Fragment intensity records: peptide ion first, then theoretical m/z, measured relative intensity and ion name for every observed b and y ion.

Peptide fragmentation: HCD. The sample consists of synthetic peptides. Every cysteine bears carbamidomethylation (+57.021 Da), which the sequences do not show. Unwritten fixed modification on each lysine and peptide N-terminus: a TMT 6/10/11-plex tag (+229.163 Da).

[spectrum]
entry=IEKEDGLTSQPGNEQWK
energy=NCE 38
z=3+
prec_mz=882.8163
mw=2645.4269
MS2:
(343.254;27) [b1]
(376.276;88) [y1]
(415.281;6) [b3 2+]
(472.297;32) [b2]
(479.802;11) [b4 2+]
(537.316;100) [b5 2+]
(544.290;2) [y7 2+]
(562.355;69) [y2]
(565.827;41) [b6 2+]
(622.369;23) [b7 2+]
(672.892;16) [b8 2+]
(690.414;24) [y3]
(716.408;9) [b9 2+]
(780.438;10) [b10 2+]
(819.456;14) [y4]
(829.555;9) [b3]
(933.499;10) [y5]
(958.597;8) [b4]
(990.521;15) [y6]
(1073.624;32) [b5]
(1087.573;44) [y7]
(1130.646;13) [b6]
(1243.730;9) [b7]
(1302.664;3) [y9]
(1344.777;4) [b8]
(1431.810;2) [b9]
(1559.868;3) [b10]

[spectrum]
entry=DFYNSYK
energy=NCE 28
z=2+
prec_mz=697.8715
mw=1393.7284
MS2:
(345.197;100) [b1]
(376.276;62) [y1]
(492.266;58) [b2]
(539.339;36) [y2]
(626.371;46) [y3]
(655.329;41) [b3]
(740.414;49) [y4]
(769.372;45) [b4]
(856.404;36) [b5]
(903.477;43) [y5]
(1019.467;22) [b6]
(1050.546;48) [y6]

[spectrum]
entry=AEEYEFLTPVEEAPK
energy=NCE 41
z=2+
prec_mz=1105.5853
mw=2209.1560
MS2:
(301.207;21) [b1]
(376.276;28) [y1]
(430.250;33) [b2]
(473.328;100) [y2]
(544.366;21) [y3]
(559.292;53) [b3]
(673.408;7) [y4]
(722.356;29) [b4]
(802.451;6) [y5]
(851.398;67) [b5]
(901.519;1) [y6]
(998.467;31) [b6]
(1099.620;1) [y8]
(1111.551;13) [b7]
(1212.599;5) [b8]

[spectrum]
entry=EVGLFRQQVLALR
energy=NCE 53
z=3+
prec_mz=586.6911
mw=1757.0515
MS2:
(175.119;91) [y1]
(288.203;9) [y2]
(359.213;88) [b1]
(458.281;41) [b2]
(466.282;12) [b6 2+]
(472.324;12) [y4]
(515.303;100) [b3]
(530.311;4) [b7 2+]
(571.393;7) [y5]
(594.340;7) [b8 2+]
(628.387;36) [b4]
(699.451;4) [y6]
(775.455;9) [b5]
(792.477;7) [b12 2+]
(827.510;5) [y7]
(931.556;2) [b6]

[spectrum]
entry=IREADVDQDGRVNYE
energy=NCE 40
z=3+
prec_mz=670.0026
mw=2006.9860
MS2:
(148.060;7) [y1]
(250.181;9) [b2 2+]
(311.124;9) [y2]
(314.703;7) [b3 2+]
(343.254;5) [b1]
(350.221;5) [b4 2+]
(407.735;100) [b5 2+]
(425.167;1) [y3]
(457.269;5) [b6 2+]
(514.782;59) [b7 2+]
(578.812;7) [b8 2+]
(636.325;20) [b9 2+]
(664.836;5) [b10 2+]
(680.336;1) [y5]
(699.435;1) [b4]
(737.358;29) [y6]
(742.886;1) [b11 2+]
(814.462;7) [b5]
(833.377;1) [y14 2+]
(849.442;1) [b13 2+]
(852.385;8) [y7]
(913.530;1) [b6]
(980.443;10) [y8]
(1028.557;4) [b7]
(1095.470;4) [y9]
(1194.539;5) [y10]

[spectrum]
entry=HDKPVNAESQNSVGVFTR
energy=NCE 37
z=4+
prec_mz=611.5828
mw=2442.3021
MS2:
(175.119;20) [y1]
(276.167;4) [y2]
(280.509;3) [b3 3+]
(312.860;2) [b4 3+]
(345.883;7) [b5 3+]
(367.229;5) [b1]
(383.898;15) [b6 3+]
(407.577;10) [b7 3+]
(420.261;41) [b3 2+]
(423.235;16) [y3]
(450.591;7) [b8 3+]
(468.787;4) [b4 2+]
(479.601;3) [b9 3+]
(482.256;22) [b2]
(518.321;21) [b5 2+]
(522.303;8) [y4]
(575.343;42) [b6 2+]
(579.325;100) [y5]
(589.313;2) [b12 3+]
(610.861;34) [b7 2+]
(674.365;1) [b15 3+]
(675.383;51) [b8 2+]
(678.393;30) [y6]
(718.899;18) [b9 2+]
(765.425;21) [y7]
(782.928;11) [b10 2+]
(839.949;12) [b11 2+]
(879.468;19) [y8]
(883.465;2) [b12 2+]
(1007.527;1) [y9]
(1094.559;3) [y10]

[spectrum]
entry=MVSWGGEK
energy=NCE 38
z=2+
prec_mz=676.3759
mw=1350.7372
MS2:
(361.211;100) [b1]
(376.276;42) [y1]
(460.279;48) [b2]
(505.318;8) [y2]
(547.311;40) [b3]
(562.340;19) [y3]
(619.361;50) [y4]
(733.390;9) [b4]
(790.412;7) [b5]
(805.441;21) [y5]
(847.433;4) [b6]
(892.473;33) [y6]
(976.476;7) [b7]
(991.541;16) [y7]

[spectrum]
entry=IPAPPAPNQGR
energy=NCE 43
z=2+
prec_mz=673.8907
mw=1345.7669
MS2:
(175.119;19) [y1]
(232.140;8) [y2]
(286.151;7) [y5 2+]
(321.670;1) [y6 2+]
(343.254;100) [b1]
(360.199;7) [y3]
(370.196;9) [y7 2+]
(418.722;25) [y8 2+]
(440.307;11) [b2]
(474.242;2) [y4]
(511.344;25) [b3]
(571.295;30) [y5]
(642.332;7) [y6]
(739.385;24) [y7]
(836.437;29) [y8]
(907.474;6) [y9]
(1004.527;64) [y10]

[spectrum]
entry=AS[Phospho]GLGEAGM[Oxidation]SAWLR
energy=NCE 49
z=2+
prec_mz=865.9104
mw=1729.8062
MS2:
(175.119;100) [y1]
(288.203;15) [y2]
(301.207;58) [b1]
(468.206;2) [b2]
(474.282;7) [y3]
(525.227;2) [b3]
(545.319;28) [y4]
(632.352;13) [y5]
(638.311;3) [b4]
(695.333;4) [b5]
(824.375;2) [b6]

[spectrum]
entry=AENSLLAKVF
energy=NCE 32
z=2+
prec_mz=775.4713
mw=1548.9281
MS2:
(301.207;15) [b1]
(430.250;20) [b2]
(544.293;11) [b3]
(622.413;15) [y3]
(631.325;12) [b4]
(643.398;95) [b8 2+]
(692.932;100) [b9 2+]
(693.450;69) [y4]
(744.409;21) [b5]
(806.534;16) [y5]
(857.493;20) [b6]
(919.618;7) [y6]
(928.530;14) [b7]
(1006.650;9) [y7]
(1120.693;10) [y8]
(1249.735;8) [y9]

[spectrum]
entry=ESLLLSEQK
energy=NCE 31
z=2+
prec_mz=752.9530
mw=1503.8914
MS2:
(359.213;61) [b1]
(376.276;42) [y1]
(446.245;44) [b2]
(504.334;51) [y2]
(559.329;75) [b3]
(633.377;27) [y3]
(672.413;100) [b4]
(720.409;95) [y4]
(785.497;71) [b5]
(833.493;75) [y5]
(872.529;24) [b6]
(946.577;48) [y6]
(1001.572;27) [b7]
(1059.661;17) [y7]
(1129.630;20) [b8]
(1146.693;45) [y8]